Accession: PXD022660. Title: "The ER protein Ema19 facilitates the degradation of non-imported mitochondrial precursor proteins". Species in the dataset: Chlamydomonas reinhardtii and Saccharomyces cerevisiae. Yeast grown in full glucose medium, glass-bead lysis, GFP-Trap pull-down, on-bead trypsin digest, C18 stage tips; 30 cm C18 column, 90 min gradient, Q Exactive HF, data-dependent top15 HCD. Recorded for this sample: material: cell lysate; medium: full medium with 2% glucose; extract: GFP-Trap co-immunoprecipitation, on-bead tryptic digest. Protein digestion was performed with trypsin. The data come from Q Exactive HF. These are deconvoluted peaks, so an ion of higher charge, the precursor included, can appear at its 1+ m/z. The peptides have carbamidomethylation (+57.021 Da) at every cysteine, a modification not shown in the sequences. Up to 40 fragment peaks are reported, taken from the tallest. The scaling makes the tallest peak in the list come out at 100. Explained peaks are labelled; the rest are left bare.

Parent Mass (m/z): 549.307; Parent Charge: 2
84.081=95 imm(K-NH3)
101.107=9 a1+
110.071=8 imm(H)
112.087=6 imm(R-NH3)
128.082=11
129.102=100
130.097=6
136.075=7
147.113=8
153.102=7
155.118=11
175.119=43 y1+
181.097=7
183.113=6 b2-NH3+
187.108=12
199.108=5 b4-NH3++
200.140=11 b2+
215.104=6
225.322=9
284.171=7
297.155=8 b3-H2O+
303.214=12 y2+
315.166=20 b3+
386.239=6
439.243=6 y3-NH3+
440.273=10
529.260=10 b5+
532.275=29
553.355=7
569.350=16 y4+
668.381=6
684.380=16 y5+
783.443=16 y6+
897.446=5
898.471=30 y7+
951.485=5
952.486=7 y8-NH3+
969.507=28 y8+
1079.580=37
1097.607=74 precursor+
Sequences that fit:
#1 KADVDLH(ox)KR, 65%
#2 anything else, 35%
Neutral mass: 1096.599 Da